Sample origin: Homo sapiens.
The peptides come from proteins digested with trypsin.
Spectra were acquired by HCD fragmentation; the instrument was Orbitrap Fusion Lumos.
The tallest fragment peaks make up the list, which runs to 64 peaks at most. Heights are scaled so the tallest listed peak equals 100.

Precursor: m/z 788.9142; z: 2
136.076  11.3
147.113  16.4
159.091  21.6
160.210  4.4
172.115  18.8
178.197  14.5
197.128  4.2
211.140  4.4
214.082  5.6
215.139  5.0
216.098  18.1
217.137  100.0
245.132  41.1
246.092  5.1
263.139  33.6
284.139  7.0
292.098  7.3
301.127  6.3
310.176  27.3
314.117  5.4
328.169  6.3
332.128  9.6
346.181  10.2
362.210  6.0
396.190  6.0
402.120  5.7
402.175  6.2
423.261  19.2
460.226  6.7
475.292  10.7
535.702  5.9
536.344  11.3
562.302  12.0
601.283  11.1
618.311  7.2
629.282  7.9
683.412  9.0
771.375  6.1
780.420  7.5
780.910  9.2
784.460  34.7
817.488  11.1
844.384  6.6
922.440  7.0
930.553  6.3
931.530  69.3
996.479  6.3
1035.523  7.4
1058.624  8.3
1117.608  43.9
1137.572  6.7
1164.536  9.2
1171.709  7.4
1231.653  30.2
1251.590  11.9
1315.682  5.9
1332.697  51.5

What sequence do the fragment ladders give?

The precursor m/z of 788.9142 at charge 2+ translates to a neutral mass of 1575.814 Da.

Beginning at water plus a proton (19.018), read the y ions from the C-terminus:
y1 147.113: +128.095 = K
y2 310.176: +163.063 = Y
y3 423.261: +113.085 = L/I
y4 536.344: +113.083 = L/I
y5 683.412: +147.068 = F
y6 784.460: +101.048 = T
y7 931.530: +147.070 = F
y8 1117.608: +186.078 = W
y9 1231.653: +114.045 = N
y10 1332.697: +101.044 = T
Going from the last y ion to the whole peptide (MH+): 244.12 = possibly F + P, or L/I + M

The b series goes from the N-terminus, and its starting value is a proton (1.007):
b2 245.132: +244.125 = possibly F + P, or L/I + M
b3 346.181: +101.049 = T
b4 460.226: +114.045 = N

From these steps alone: (244.125 Da)TNWFTFLLYK. L = Leu or Ile.

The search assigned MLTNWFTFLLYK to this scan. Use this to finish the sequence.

The gap of 244.125 is ML, calculated 244.125.
Total: 1575.816 Da calculated, 1575.814 Da from the precursor.

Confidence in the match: 0.99
Assigned peaks:
217.137	a2
931.530	y7
1332.697	y10
1117.608	y8
245.132	b2
784.460	y6
1231.653	y9
310.176	y2
159.091	Imm-W
423.261	y3
216.098	int(TN)
147.113	y1
536.344	y4
136.076	Imm-Y
475.292	int(TFLL)
346.181	b3
683.412	y5
629.282	b5-17
460.226	b4
301.127	int(NW)
328.169	b3-18
402.175	int(TNW)
396.190	int(FTF)
362.210	int(TFL)
1315.682	y10-17
215.139	int(LT)
197.128	int(LT-18)